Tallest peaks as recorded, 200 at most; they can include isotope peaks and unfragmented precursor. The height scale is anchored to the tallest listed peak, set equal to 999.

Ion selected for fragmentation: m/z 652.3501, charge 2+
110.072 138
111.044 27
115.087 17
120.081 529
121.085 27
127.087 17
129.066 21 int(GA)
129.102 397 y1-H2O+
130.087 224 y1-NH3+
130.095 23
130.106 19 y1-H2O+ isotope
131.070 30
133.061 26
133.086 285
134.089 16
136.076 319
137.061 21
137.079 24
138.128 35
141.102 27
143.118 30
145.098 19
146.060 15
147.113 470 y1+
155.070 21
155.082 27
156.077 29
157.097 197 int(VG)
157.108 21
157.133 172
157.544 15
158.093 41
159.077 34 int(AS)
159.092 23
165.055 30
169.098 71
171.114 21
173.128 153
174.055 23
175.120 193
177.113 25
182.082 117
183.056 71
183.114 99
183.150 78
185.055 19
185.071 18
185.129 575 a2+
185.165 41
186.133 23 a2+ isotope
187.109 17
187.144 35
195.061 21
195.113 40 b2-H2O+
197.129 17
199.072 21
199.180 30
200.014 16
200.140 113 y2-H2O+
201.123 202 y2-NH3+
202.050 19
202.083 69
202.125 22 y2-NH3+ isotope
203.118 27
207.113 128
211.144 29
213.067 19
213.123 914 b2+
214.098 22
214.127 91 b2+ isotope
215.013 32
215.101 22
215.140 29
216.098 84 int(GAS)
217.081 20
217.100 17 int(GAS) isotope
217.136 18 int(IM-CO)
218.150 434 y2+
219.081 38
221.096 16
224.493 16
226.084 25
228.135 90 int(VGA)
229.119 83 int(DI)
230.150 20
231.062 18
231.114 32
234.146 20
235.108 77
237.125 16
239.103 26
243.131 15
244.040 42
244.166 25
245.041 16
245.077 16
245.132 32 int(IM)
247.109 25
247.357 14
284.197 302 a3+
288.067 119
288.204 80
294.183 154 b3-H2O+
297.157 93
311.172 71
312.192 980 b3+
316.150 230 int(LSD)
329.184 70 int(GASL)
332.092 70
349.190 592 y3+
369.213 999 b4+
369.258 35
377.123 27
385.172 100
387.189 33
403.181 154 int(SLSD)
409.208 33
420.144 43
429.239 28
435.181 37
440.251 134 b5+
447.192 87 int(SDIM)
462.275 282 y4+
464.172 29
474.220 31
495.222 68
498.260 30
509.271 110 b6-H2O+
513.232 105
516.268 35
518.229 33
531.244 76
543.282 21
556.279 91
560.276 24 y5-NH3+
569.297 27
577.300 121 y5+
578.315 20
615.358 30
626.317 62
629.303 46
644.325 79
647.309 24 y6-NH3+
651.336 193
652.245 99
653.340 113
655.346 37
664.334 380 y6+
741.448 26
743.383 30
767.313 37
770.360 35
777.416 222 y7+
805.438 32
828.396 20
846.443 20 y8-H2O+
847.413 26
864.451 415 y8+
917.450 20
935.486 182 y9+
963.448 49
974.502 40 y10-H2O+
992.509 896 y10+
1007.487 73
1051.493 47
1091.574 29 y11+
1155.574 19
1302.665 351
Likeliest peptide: [Formyl]-AIVGASLSDIMAK (very likely)
Chemical formula: C56H98N14O19S | Theoretical neutral mass: 1302.6853 Da | Mass error: +0.2 ppm | Share of listed intensity explained: 61% | Stretches of unproven order: A1-I2

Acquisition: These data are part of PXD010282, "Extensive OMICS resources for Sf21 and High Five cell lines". The study covers Spodoptera frugiperda and Trichoplusia ni. Sample details: strain: Sf21; material: cells; extract: tryptic peptides, high pH reversed-phase prefractionated; method: MaxQuant Andromeda peak list, HCD FTMS. Digestion of the proteins employed trypsin. The software merged each recognised isotope cluster into one peak at charge 1.